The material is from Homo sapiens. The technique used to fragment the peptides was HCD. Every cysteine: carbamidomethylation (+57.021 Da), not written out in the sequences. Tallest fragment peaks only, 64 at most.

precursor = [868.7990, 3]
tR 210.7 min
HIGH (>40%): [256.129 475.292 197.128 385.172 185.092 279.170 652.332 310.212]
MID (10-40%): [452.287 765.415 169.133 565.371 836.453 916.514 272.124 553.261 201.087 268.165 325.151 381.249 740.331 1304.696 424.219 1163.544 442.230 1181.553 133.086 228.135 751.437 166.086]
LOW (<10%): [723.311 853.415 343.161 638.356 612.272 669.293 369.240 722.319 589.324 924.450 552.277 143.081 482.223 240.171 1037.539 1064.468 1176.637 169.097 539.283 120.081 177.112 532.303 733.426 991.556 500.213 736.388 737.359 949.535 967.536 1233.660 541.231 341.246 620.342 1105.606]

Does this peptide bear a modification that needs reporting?
Yes, acetylation on the N-terminus.

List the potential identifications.
[+42.0106]-AAAEPAVLALPNSGAGGAGAPSGTVPVLF
Probability correct: 0.99

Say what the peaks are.
y1: 166.09
y2: 279.17
y4: 475.29
y9: 916.51
b2: 185.09
b3: 256.13
b4: 385.17
b5: 482.22
b6: 553.26
b7: 652.33
b8: 765.42
b9: 836.45
b10: 949.54
a3: 228.14
AA internal: 143.08
PA internal: 169.10
VP-CO internal: 169.13
VP internal: 197.13
AE internal: 201.09
PAV internal: 268.17
AAE internal: 272.12
PVL internal: 310.21
PSGT internal: 343.16
PAVL internal: 381.25
PSGTV internal: 442.23
PAVLA internal: 452.29
PSGTVP internal: 539.28
PAVLAL internal: 565.37
immonium F: 120.08